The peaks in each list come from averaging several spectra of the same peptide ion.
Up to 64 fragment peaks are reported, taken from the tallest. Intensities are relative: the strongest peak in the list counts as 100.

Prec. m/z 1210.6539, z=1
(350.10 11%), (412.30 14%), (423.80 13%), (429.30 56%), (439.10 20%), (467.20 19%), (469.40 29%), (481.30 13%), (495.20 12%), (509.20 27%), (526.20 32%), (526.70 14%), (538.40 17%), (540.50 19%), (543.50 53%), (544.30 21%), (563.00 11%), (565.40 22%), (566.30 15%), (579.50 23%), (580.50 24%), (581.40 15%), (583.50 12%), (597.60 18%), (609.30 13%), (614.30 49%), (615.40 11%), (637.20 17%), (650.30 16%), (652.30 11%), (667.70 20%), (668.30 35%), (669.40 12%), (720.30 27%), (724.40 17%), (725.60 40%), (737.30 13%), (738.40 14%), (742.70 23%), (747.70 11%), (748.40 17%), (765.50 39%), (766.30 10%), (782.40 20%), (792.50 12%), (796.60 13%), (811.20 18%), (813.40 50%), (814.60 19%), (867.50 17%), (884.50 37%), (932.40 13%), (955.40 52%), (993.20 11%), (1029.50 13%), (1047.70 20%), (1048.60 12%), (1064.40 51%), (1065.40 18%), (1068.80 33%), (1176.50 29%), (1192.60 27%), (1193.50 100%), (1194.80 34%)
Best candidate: AAIAAAQANPNAK
Est. probability: 99%
Molecular formula: C51H87N17O17
Monoisotopic mass: 1209.6466 Da
Protein: Fumarate reductase flavoprotein subunit (frdA, P00363)
Location: 20-32
Protein's organism: Escherichia coli
Residues whose order the peaks leave open: P10-A12
Annotation:
(350.10 11%) unassigned, (412.30 14%) y4-NH3, (423.80 13%) unassigned, (429.30 56%) y4, (439.10 20%) unassigned, (467.20 19%) unassigned, (469.40 29%) b6, (481.30 13%) unassigned, (495.20 12%) unassigned, (509.20 27%) unassigned, (526.20 32%) y5-NH3, (526.70 14%) unassigned, (538.40 17%) unassigned, (540.50 19%) unassigned, (543.50 53%) y5, (544.30 21%) unassigned, (563.00 11%) unassigned, (565.40 22%) unassigned, (566.30 15%) unassigned, (579.50 23%) b7-H2O, (580.50 24%) unassigned, (581.40 15%) unassigned, (583.50 12%) unassigned, (597.60 18%) unassigned, (609.30 13%) unassigned, (614.30 49%) y6, (615.40 11%) y6 M+1, (637.20 17%) unassigned, (650.30 16%) b8-H2O, (652.30 11%) unassigned, (667.70 20%) unassigned, (668.30 35%) b8, (669.40 12%) b8 M+1, (720.30 27%) unassigned, (724.40 17%) unassigned, (725.60 40%) unassigned, (737.30 13%) unassigned, (738.40 14%) unassigned, (742.70 23%) unassigned, (747.70 11%) unassigned, (748.40 17%) unassigned, (765.50 39%) unassigned, (766.30 10%) unassigned, (782.40 20%) b9, (792.50 12%) unassigned, (796.60 13%) unassigned, (811.20 18%) unassigned, (813.40 50%) y8, (814.60 19%) y8 M+1, (867.50 17%) unassigned, (884.50 37%) y9, (932.40 13%) unassigned, (955.40 52%) y10, (993.20 11%) unassigned, (1029.50 13%) unassigned, (1047.70 20%) unassigned, (1048.60 12%) unassigned, (1064.40 51%) b12, (1065.40 18%) b12 M+1, (1068.80 33%) y11, (1176.50 29%) unassigned, (1192.60 27%) prec-H2O, (1193.50 100%) unassigned, (1194.80 34%) unassigned

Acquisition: Sample organism: Escherichia coli. These are CID spectra. MS2 resolution: low (0.5 m/z tolerance).